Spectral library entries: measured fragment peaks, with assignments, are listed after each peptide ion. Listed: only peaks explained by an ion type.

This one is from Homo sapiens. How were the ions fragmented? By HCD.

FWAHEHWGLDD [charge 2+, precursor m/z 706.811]
110.072:22 immonium H
120.082:70 immonium F
159.093:74 immonium W
244.110:24 int WG
249.074:62 y2
267.111:16 int HE
306.162:100 a2
334.157:80 b2
472.223:18 int WGLD
475.209:27 int AHEH
497.723:18 b7++
526.234:84 b8++
542.255:18 b4
582.778:19 b9++
605.263:22 y5
640.290:40 b10++
671.297:27 b5
742.322:38 y6
780.366:29 a6
808.358:61 b6
871.364:20 y7
994.434:20 b7
1008.425:43 y8
1051.464:29 b8
1079.464:91 y9
Confidence: 99%

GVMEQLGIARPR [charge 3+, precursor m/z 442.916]
129.103:46 a2
157.098:9 b2
175.120:3 y1
233.096:6 int ME-CO
240.098:2 int EQ-H2O
258.109:3 int EQ
261.091:6 int ME
272.172:5 y2
335.212:6 y6++
389.149:5 int MEQ
391.754:10 y7++
447.272:8 y8-NH3++
455.784:31 y8++
482.286:6 y4-NH3
499.313:3 y4
511.300:11 y9-H2O++
520.306:54 y9++
577.315:2 y10-NH3++
585.826:100 y10++
595.368:2 y5-NH3
652.391:8 y6-NH3
669.417:6 y6
765.471:3 y7-NH3
782.503:4 y7
899.475:2 b9
Confidence: 99%

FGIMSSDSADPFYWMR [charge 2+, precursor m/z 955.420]
136.075:24 immonium Y
159.091:6 immonium W
175.118:15 y1
205.096:9 b2
306.157:9 y2
318.182:33 b3
492.239:6 y3
899.420:100 y6
1014.454:11 y7
1172.532:9 y9
1287.572:11 y10
1374.602:19 y11
1461.610:29 y12
1592.629:7 y13
Confidence: 99%

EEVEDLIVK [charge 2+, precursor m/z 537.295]
129.103:15 y1-H2O
130.087:13 y1-NH3
147.114:27 y1
201.125:18 int EV-CO
229.120:22 int EV
231.099:27 a2
241.084:29 b2-H2O
245.079:8 int ED
246.183:39 y2
259.094:23 b2
340.153:19 b3-H2O
342.205:12 int DLI
344.148:15 int VED
358.163:18 b3
359.268:15 y3
408.249:10 y7++
457.232:14 int VEDL
471.248:13 int EDLI
472.353:20 y4
584.224:19 b5-H2O
587.381:49 y5
698.413:20 y6-H2O
716.424:100 y6
815.494:49 y7
Confidence: 99%

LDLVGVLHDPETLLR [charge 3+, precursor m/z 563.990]
110.071:38 immonium H
175.118:18 y1
201.123:54 a2
229.118:65 b2
253.092:22 int HD
256.165:10 int VGV
342.201:16 b3
490.763:47 y8++
547.300:16 y9++
625.347:67 y11++
674.883:15 y12++
675.383:21 y12++ 13C
675.886:24 y12++ 13C2
728.427:100 y6
731.421:20 y13++
843.460:46 y7
980.516:41 y8
1093.606:18 y9
Confidence: 99%